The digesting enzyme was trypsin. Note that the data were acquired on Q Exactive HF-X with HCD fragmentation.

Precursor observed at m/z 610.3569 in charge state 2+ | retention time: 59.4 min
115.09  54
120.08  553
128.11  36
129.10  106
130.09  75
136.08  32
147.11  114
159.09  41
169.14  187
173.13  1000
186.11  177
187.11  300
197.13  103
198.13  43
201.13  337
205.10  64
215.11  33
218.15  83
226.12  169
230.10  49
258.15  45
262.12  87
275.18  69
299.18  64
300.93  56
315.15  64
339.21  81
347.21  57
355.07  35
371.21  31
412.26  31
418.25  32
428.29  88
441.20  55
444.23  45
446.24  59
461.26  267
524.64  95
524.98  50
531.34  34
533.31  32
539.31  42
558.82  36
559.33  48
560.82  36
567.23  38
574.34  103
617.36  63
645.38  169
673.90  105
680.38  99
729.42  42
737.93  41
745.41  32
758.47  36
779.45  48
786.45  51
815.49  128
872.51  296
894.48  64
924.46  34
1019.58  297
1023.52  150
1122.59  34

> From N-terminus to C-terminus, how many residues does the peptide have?
Its length is 11 residues.

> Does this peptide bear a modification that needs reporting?
The answer is no.

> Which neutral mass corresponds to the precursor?
Taking the proton mass 1.00728 off the m/z and then multiplying by 2 gives 1218.699 Da.

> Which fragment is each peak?
147.11: y1, 275.18: y2, 461.26: y3, 574.34: y4, 645.38: y5, 758.47: y6, 815.49: y7, 872.51: y8, 1019.58: y9, 201.13: b2, 129.10: y1-H2O, 130.09: y1-NH3, 258.15: y2-NH3, 444.23: b5-H2O, 173.13: a2, 205.10: internal FG, 262.12: internal FGG, 299.18: internal GGLA, 315.15: internal WQ, 120.08: Imm-F, 159.09: Imm-W

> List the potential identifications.
SIFGGLAIWQK
Probability: 0.99